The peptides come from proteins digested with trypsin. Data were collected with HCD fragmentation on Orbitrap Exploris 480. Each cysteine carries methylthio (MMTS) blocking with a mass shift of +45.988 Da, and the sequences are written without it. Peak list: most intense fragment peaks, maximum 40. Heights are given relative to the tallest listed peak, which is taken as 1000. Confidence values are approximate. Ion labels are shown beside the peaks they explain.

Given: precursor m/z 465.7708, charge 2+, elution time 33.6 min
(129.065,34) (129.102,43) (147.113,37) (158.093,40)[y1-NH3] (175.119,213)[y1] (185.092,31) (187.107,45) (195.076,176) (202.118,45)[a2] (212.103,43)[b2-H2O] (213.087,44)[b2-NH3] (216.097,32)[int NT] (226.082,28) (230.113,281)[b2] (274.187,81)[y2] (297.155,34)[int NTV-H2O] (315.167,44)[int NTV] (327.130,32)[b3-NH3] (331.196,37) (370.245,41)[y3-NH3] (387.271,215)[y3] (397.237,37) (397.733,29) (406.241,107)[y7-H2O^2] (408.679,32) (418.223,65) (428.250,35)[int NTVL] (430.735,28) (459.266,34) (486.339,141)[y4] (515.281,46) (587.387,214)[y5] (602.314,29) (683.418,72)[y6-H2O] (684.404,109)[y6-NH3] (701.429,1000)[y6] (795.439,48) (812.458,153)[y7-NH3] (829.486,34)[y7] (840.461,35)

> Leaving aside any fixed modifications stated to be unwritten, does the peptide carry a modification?
The answer is no.

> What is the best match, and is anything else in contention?
TQNTVLVR (confidence 0.99)